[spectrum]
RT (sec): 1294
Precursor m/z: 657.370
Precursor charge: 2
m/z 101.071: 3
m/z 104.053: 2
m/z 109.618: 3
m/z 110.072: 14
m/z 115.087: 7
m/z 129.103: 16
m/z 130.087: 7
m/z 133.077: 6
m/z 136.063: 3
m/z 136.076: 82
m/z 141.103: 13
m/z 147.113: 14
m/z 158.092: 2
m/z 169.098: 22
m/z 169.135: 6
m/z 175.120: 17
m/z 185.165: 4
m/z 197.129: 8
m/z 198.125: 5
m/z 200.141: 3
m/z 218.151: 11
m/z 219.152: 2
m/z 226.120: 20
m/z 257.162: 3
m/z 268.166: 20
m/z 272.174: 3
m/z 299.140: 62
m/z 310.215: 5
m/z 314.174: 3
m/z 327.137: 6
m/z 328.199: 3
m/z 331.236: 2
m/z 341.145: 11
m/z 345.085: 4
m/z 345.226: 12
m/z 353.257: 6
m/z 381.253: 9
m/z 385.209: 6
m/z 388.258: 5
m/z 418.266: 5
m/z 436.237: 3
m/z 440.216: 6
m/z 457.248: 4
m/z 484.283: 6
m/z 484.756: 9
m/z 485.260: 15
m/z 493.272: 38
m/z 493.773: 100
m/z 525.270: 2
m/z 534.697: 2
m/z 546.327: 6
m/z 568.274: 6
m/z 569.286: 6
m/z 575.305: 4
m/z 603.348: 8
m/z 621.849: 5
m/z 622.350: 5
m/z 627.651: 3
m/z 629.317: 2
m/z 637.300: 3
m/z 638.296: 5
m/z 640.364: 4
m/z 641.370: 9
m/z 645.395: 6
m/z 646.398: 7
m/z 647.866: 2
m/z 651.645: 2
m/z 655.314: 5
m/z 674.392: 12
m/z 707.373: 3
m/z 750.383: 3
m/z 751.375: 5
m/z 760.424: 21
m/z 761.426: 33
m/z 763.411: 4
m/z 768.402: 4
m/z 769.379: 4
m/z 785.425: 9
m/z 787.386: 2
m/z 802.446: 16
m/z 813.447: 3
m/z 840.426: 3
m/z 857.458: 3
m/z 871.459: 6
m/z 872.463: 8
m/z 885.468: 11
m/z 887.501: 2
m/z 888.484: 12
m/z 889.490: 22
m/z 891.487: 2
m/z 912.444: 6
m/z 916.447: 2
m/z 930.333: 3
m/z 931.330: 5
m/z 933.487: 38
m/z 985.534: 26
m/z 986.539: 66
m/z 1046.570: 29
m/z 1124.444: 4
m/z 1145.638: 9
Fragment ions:
imm(Q): 101.071
imm(M): 104.053
y1-H2O: 129.103
y1-NH3: 130.087
a2: 141.103
y1: 147.113
b2: 169.098
b3: 268.166
int. PVI: 310.215
y3: 331.236
a4: 353.257
b4: 381.253
y4: 388.258
y6: 603.348
y12++: 621.849
y12++ iso1: 622.350
y7: 674.392
y8-NH3: 785.425
y8: 802.446
y9: 933.487
y10: 1046.570
y11: 1145.638
Putative IDs:
- APVIMQASQGAIK | almost certain
Formula: C57H100N16O17S
Matched intensity: 23%
Neutral mass: 1312.725 Da
Residues the ladder does not order: S8-Q9, A11-I12
Likely co-fragmented peptide: YYPQDVQSIAK/2 at m/z 656.33, with y2 218.151, b2 327.137, y4 418.266, y5 546.327, y6 645.395, y7 760.424, y8 888.484, y9 985.534

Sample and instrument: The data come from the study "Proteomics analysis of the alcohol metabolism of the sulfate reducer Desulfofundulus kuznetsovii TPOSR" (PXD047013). Taxonomy: Desulfofundulus sp. TPOSR. Conditions of this sample: strain: TPOSR (DSM 110707); genome: GCF_011393055.1; material: cells; treatment: lactate (20 mM) as electron donor; time: mid-exponential phase. Digestion enzyme: trypsin. Fragmentation by HCD; spectra measured on Orbitrap Exploris 480.